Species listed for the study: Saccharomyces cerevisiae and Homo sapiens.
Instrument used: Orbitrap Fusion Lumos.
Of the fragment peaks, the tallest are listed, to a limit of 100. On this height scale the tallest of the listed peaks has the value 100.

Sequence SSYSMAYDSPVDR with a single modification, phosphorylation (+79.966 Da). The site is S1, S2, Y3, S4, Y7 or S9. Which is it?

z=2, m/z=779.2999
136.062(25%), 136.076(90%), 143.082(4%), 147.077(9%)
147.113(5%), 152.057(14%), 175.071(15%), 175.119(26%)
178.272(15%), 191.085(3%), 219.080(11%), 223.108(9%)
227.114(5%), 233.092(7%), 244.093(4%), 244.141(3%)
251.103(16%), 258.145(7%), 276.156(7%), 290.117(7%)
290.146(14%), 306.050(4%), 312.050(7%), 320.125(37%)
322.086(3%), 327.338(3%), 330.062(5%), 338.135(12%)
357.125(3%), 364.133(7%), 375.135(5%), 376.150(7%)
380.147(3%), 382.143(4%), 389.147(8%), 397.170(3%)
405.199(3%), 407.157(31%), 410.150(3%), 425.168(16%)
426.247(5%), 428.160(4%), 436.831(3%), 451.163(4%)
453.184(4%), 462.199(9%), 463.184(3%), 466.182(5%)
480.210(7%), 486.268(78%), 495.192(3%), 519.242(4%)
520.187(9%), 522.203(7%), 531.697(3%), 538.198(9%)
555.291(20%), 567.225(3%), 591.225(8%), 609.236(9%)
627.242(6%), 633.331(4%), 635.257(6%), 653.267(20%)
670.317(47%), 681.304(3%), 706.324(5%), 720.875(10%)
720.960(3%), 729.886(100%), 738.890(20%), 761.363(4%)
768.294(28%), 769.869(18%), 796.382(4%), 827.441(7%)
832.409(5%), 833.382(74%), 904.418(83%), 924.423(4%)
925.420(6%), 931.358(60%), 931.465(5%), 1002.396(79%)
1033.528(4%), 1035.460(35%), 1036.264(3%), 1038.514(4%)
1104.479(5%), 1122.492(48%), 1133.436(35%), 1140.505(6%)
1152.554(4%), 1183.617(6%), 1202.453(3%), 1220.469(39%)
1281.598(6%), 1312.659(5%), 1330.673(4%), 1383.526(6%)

The evidence from y5 at 653.267 and y6 at 768.294 fits S9 and not Y7. Judged by y7 at 931.358, y8 at 1002.396 and y9 at 1133.436, the fit is to S9 and not to S4. Judged by y7 at 931.358, y8 at 1002.396 and y10 at 1220.469, the fit is to S9 and not to Y3. The peptide is SSYSMAYDS(ph)PVDR, with the modification on S9.

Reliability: 0.99
Assignments:
ion	m/z
immonium Y	136.08
a2	147.08
b2	175.07
y1	175.12
internal SM-CO	191.09
internal SM	219.08
internal SY-CO	223.11
internal SY-H2O	233.09
internal SY	251.10
internal SMA	290.12
y2	290.15
b3-H2O	320.13
b3	338.14
internal S(ph)PV	364.13
internal YSM	382.14
a4	397.17
b4-H2O	407.16
b4	425.17
internal YSMA	453.18
y7 2+	466.18
y4	486.27
b5-H2O	538.20
y5-H3PO4	555.29
y9 2+	567.23
b6-H2O	609.24
b6	627.24
y5-H2O	635.26
y5	653.27
y6-H3PO4	670.32
y6	768.29
y7-H3PO4	833.38
y8-H3PO4	904.42
y7	931.36
y8	1002.40
y9-H3PO4	1035.46
y10-H3PO4	1122.49
y9	1133.44
y10-H2O	1202.45
y10	1220.47